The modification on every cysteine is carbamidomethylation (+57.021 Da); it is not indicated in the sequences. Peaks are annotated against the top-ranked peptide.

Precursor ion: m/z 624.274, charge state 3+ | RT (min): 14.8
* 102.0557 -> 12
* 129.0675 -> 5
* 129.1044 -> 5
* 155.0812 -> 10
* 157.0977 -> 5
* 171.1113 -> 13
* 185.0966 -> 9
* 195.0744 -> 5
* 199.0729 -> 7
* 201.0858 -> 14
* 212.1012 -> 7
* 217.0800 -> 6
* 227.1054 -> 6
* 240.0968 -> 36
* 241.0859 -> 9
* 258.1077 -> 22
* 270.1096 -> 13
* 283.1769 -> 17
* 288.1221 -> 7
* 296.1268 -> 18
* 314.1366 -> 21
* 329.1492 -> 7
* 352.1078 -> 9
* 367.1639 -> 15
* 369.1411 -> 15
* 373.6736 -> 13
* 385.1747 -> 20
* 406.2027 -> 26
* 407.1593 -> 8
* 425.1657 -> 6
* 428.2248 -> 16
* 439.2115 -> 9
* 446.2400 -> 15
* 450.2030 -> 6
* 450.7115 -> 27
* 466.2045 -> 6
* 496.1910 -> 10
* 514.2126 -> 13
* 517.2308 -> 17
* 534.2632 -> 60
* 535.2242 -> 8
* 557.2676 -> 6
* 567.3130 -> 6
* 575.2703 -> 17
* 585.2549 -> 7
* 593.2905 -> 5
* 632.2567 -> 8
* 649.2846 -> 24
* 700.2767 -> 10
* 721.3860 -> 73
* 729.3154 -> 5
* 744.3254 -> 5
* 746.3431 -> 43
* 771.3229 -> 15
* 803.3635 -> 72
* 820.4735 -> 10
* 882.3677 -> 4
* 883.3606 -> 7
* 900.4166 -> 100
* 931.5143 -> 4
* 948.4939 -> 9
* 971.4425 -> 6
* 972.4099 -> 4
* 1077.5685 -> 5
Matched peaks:
mz,ion
102.0557,a1
155.0812,int PG
199.0729,int SE-H2O
201.0858,int EA
217.0800,int SE
240.0968,b2-H2O
258.1077,b2
270.1096,int GPD
314.1366,int EPS
369.1411,b3-H2O
373.6736,y7++
406.2027,y4
450.7115,y9++
514.2126,int PSEAE
517.2308,y5-NH3
534.2632,y5
632.2567,y6-NH3
649.2846,y6
700.2767,b6
729.3154,y7-NH3
746.3431,y7
771.3229,b7
803.3635,y8
900.4166,y9
971.4425,y10
Suggested sequence: EQEPSEAEAPGPDQGSSR
Probability correct: 99%
Calculated monoisotopic mass: 1869.7977 Da
Bond coverage: 10 of 17
Source protein: Uncharacterized protein (U3KPB9)
Protein positions: 891-908
Species: Oryctolagus cuniculus
Observed mass: 1869.800 Da
Residues the ladder does not order: E1-Q2, E3-E6, G15-R18

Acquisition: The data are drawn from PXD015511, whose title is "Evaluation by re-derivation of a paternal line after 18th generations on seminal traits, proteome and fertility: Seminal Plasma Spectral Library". Taxon: Oryctolagus cuniculus. Sample conditions: strain: paternal line R; material: seminal plasma; extract: 1D SDS-PAGE gel slices, in-gel trypsin digest. Protease used: trypsin. Measured on TripleTOF 5600.